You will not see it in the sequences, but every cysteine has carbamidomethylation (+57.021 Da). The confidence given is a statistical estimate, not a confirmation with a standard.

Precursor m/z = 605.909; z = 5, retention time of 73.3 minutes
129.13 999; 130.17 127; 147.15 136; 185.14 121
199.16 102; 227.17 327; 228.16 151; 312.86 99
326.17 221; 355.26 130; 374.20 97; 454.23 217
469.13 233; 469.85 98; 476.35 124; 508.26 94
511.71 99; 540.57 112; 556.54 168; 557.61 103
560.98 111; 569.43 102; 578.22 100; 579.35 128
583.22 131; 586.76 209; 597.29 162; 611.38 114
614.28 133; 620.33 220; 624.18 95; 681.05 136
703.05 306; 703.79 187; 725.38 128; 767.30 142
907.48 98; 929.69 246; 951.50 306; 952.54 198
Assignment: S(+79.97)DSEVNQEAKPEVKPEVKPETHINLK
Probability correct: 0.60
Runners-up: SDS(+79.97)EVNQEAKPEVKPEVKPETHINLK, probability 0.30
The peaks do not settle the modification site.
Protein: Ubiquitin-like protein SMT3 (SMT3, Q12306)
Organism: Saccharomyces cerevisiae
Labelled peaks under the best match: 129.13 -> y1-H2O, 703.05 -> y12++, 951.50 -> y8, 929.69 -> y16++, 620.33 -> y16+++, 952.54 -> y8 isotope, 767.30 -> y13++, 147.15 -> y1, 614.28 -> b6-H3PO4 or y16-H2O+++, 725.38 -> y6, 185.14 -> b2-H3PO4, 540.57 -> y9++, 312.86 -> y5++, 374.20 -> y3, 624.18 -> y5

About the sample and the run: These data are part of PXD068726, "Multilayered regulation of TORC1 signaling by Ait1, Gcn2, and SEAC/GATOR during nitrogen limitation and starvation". Source organism: Saccharomyces cerevisiae. The proteins were cleaved with trypsin. The peptides were measured on Orbitrap Fusion Lumos. Fragment masses are of low resolution, good to about 0.5 m/z.